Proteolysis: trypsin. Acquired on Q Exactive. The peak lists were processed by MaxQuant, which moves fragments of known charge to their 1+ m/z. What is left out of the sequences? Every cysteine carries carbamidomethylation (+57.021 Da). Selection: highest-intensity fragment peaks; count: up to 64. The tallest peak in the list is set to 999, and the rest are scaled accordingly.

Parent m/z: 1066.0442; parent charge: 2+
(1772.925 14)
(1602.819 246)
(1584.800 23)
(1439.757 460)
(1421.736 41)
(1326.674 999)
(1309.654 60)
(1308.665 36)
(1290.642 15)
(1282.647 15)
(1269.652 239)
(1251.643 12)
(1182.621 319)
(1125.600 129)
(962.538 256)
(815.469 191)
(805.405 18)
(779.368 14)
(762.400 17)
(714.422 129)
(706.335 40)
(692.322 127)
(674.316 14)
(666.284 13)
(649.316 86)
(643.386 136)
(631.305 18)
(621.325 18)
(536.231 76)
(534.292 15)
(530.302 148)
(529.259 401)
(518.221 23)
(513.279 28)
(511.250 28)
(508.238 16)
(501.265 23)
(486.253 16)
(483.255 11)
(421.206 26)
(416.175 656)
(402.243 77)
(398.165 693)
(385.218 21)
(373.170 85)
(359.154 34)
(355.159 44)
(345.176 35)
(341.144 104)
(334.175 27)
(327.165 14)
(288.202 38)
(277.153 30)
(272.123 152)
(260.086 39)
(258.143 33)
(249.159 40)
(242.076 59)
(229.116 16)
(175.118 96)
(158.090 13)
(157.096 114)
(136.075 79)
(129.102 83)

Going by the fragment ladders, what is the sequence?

At charge 2+, a precursor m/z of 1066.0442 gives a neutral mass of 2130.074 Da.

y series | from C-terminus | start H2O + H+ (19.018):
y1 175.118: +156.100 = R
y2 288.202: +113.084 = L/I
y3 402.243: +114.041 = N
y4 530.302: +128.059 = Q
y5 643.386: +113.084 = L/I
y6 714.422: +71.036 = A
y7 815.469: +101.047 = T
y8 962.538: +147.069 = F
y9 1125.600: +163.062 = Y
y10 1182.621: +57.021 = G
y11 1269.652: +87.031 = S
y12 1326.674: +57.022 = G
y13 1439.757: +113.083 = L/I
y14 1602.819: +163.062 = Y
y16 1772.925: +170.106 = a gap, perhaps A + V, or G + L/I
From the last y ion up to MH+: 358.16 = an unread stretch

b ions: N-terminus first, starting mass one proton (1.007):
b(n) 157.096: +156.089 = a gap, perhaps R, or G + V
b(n) 272.123: +115.027 = D
b(n) 359.154: +87.031 = S
b(n) 416.175: +57.021 = G
b(n) 529.259: +113.084 = L/I
b(n) 692.322: +163.063 = Y
b(n) 805.405: +113.083 = L/I

Together the steps give {156.089}DSGLYLGSGYFTALQNLR, with each open stretch written as its mass. Each L may be isoleucine.

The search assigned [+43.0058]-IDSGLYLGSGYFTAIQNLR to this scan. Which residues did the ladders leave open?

[+43.0058]-I weighs 156.090, for the gap of 156.089.
Total: 2130.075 Da calculated, 2130.074 Da from the precursor.

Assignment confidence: very likely
Assigned peaks: 129.10 -> a1, 136.08 -> Imm-Y, 157.10 -> b1, 158.09 -> y1-NH3, 175.12 -> y1, 242.08 -> DSG-H2O internal, 249.16 -> LY-CO internal, 258.14 -> SGL internal, 260.09 -> DSG internal, 272.12 -> b2, 277.15 -> LY internal, 288.20 -> y2, 334.18 -> GLY internal, 341.14 -> b3-H2O, 359.15 -> b3, 373.17 -> DSGL internal, 385.22 -> y3-NH3, 398.17 -> b4-H2O, 402.24 -> y3, 416.18 -> b4, 421.21 -> SGLY internal, 501.27 -> a5, 511.25 -> b5-H2O, 513.28 -> y4-NH3, 529.26 -> b5, 530.30 -> y4, 643.39 -> y5, 674.32 -> b6-H2O, 692.32 -> b6, 714.42 -> y6, 805.41 -> b7, 815.47 -> y7, 962.54 -> y8, 1125.60 -> y9, 1182.62 -> y10, 1251.64 -> y11-H2O, 1269.65 -> y11, 1308.67 -> y12-H2O, 1309.65 -> y12-NH3, 1326.67 -> y12, 1421.74 -> y13-H2O, 1439.76 -> y13, 1584.80 -> y14-H2O, 1602.82 -> y14, 1772.93 -> y16